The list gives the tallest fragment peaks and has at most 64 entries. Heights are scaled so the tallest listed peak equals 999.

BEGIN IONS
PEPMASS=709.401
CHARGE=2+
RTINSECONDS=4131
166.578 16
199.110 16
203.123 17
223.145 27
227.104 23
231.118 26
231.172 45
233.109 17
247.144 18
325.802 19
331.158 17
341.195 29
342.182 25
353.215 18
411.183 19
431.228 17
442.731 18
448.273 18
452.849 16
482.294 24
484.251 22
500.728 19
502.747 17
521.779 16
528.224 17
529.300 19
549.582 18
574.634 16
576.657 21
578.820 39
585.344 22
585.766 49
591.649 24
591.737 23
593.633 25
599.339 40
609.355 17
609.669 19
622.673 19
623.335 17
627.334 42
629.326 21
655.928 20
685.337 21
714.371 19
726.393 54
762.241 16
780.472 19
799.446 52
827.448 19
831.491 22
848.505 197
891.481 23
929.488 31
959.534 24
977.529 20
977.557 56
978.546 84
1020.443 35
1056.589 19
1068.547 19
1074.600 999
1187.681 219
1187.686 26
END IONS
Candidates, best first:
  VMLPESSLLVTTK (0.90)
Mods: none; Monoisotopic mass: 1416.7898 Da; Explained intensity: 52%; Bonds covered: 5 of 12; Species: Bos taurus; Observed mass: 1416.787 Da; Order taken from the database: V1-M2, S6-L9, V10-K13
Fragment matches: 203.123 = a2, 227.104 = internal PE, 231.118 = b2, 342.182 = internal MLP, 448.273 = y4, 529.300 = y10-NH3^2+, 585.344 = y11-H2O^2+, 627.334 = internal PESSLL, 831.491 = y8-NH3, 848.505 = y8, 959.534 = y9-H2O, 977.557 = y9, 1056.589 = y10-H2O, 1074.600 = y10, 1187.686 = y11

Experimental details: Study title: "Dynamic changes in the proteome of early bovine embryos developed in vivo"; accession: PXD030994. Organism of origin: Bos taurus. The study follows proteome changes across preimplantation development of bovine embryos produced in vivo in superovulated, inseminated donor cows. Pools of embryos at successive stages (8-12 cell, morula, compact morula, blastocyst in these runs) were compared by label-free spectral counting, with pairwise comparisons between consecutive stages. Digestion was done with trypsin. Acquired on timsTOF Pro.